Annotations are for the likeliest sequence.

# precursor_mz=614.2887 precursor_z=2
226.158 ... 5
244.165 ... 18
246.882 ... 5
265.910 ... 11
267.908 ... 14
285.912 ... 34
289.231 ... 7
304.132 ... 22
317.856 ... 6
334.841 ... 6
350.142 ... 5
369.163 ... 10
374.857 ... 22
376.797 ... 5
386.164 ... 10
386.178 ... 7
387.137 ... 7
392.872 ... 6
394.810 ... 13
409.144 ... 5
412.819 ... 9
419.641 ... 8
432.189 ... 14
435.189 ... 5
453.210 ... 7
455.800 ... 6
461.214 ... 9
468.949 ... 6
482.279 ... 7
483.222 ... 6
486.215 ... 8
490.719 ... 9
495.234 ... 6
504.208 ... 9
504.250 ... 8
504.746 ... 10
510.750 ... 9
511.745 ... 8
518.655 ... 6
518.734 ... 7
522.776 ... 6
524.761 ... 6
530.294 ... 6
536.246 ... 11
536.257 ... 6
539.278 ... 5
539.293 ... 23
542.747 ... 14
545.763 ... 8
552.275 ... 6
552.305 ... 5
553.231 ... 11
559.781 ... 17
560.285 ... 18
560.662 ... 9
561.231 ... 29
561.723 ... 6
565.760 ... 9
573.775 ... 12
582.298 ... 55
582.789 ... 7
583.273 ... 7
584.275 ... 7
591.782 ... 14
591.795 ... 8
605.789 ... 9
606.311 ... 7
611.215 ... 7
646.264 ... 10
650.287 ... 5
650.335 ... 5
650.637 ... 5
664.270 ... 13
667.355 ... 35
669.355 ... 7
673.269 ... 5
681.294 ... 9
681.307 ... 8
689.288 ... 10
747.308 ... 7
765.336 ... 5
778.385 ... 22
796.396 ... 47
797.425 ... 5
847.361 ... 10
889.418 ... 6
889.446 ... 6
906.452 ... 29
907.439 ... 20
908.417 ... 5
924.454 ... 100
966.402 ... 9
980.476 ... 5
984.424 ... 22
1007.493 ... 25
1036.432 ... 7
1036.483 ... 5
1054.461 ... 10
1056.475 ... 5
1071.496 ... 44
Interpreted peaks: {"y2": 244.17, "b2": 304.13, "internal-QEQ": 386.16, "b3": 432.19, "y4": 482.28, "y9-CH4SO++": 504.25, "y9++": 536.25, "y5": 539.29, "b4": 561.23, "precursor-CH4SO++": 582.30, "precursor-NH3++": 605.79, "y6-NH3": 650.34, "y6": 667.36, "b5": 689.29, "y7-H2O": 778.39, "y7": 796.40, "b7": 847.36, "y8-H2O": 906.45, "y8-NH3": 907.44, "y8": 924.45, "b8-H2O": 966.40, "b8": 984.42, "y9-CH4SO": 1007.49, "y9-NH3": 1054.46, "y9": 1071.50}
ID: [+57.0215]-VM[+15.9949]QEQGTHPK 85%
Calculated mass: 1226.5714 Da; Share of listed intensity explained: 49%; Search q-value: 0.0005; Measured neutral mass: 1226.563 Da

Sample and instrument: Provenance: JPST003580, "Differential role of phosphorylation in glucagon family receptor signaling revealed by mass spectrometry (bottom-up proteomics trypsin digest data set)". Material from Homo sapiens was analysed. The sample: strain: FreeStyle 293-F; material: cells; treatment: vehicle (DMSO); time: 10 min. Digestion enzyme: trypsin.